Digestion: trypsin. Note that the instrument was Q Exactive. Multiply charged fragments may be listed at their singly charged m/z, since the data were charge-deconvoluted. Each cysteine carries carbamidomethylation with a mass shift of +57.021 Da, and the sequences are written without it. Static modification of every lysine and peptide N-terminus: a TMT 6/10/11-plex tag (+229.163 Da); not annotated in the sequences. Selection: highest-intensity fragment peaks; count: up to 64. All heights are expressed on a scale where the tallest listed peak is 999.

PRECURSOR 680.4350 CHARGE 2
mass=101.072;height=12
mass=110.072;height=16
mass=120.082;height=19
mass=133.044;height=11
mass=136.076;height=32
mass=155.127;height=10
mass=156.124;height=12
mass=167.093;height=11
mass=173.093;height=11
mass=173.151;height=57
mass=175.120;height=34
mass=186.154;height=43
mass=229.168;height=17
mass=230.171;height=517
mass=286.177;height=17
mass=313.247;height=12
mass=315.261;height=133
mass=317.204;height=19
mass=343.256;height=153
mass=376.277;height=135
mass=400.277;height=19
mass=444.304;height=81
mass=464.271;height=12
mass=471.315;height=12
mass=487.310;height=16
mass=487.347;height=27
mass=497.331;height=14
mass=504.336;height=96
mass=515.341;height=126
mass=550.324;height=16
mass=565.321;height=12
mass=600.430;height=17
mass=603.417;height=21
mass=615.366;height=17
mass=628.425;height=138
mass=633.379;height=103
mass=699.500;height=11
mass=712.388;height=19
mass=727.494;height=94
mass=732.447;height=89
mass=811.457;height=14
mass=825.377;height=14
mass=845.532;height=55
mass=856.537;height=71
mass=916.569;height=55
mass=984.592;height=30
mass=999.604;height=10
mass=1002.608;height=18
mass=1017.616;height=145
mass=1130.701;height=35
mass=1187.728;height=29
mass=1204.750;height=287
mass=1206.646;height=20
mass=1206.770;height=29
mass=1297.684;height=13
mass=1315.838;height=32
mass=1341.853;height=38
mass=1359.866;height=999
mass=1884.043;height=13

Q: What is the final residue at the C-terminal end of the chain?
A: K = lysine.

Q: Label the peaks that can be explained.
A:
immonium Q: 101.07
intact tag: 230.17
int TAL: 286.18
a1: 315.26
b1: 343.26
y1: 376.28
b2: 444.30
y2-NH3: 487.31
a3: 487.35
b3-H2O: 497.33
y2: 504.34
b3: 515.34
a4: 600.43
y3-H2O: 615.37
b4: 628.43
y3: 633.38
a5: 699.50
b5: 727.49
y4: 732.45
y5: 845.53
b6: 856.54
y6: 916.57
b7: 984.59
y7-H2O: 999.60
y7: 1017.62
parent: 1359.87

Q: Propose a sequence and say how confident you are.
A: ITALVEQK (0.99)

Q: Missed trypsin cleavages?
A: It has none.

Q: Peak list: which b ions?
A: b1, b2, b3, b4, b5, b6 and b7.

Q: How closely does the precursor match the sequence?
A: Using the theoretical m/z of 680.4342, one obtains an error of +1.1 ppm.

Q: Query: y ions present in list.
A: y1, y2, y3, y4, y5, y6 and y7.